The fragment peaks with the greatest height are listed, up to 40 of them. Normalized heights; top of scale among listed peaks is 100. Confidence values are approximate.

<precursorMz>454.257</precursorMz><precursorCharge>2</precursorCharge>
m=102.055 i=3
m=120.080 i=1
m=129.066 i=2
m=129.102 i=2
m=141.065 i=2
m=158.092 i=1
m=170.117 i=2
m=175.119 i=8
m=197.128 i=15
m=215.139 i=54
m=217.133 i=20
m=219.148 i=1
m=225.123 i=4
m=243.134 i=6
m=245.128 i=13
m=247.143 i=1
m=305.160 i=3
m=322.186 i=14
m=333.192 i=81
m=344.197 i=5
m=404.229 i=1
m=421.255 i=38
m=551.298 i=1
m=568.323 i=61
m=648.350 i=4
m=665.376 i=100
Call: ELPFVFR (confident, 99%)
PTMs: none
Elemental formula: C45H66N10O10
Bonds covered: 5 of 6
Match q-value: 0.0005
Neutral mass: 906.499 Da
Residues whose order the peaks leave open: E1-L2
Annotation: 175.119: y1; 322.186: y2; 421.255: y3; 568.323: y4; 665.376: y5; 333.192: y5(2+); 243.134: b2; 158.092: y1-NH3; 305.160: y2-NH3; 404.229: y3-NH3; 551.298: y4-NH3; 648.350: y5-NH3; 225.123: b2-H2O; 102.055: a1; 215.139: a2; 217.133: int PF-CO; 219.148: int FV-CO; 245.128: int PF; 247.143: int FV; 344.197: int PFV; 120.080: imm. F

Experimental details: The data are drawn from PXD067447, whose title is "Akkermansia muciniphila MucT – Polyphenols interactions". Origin (species): Akkermansia muciniphila ATCC BAA-835. Sample conditions: strain: MucT (ATCC BAA-835); material: cells; medium: basal medium; treatment: vehicle control; time: 21 h. The sample was digested using trypsin. These are HCD spectra acquired on Orbitrap Exploris 480.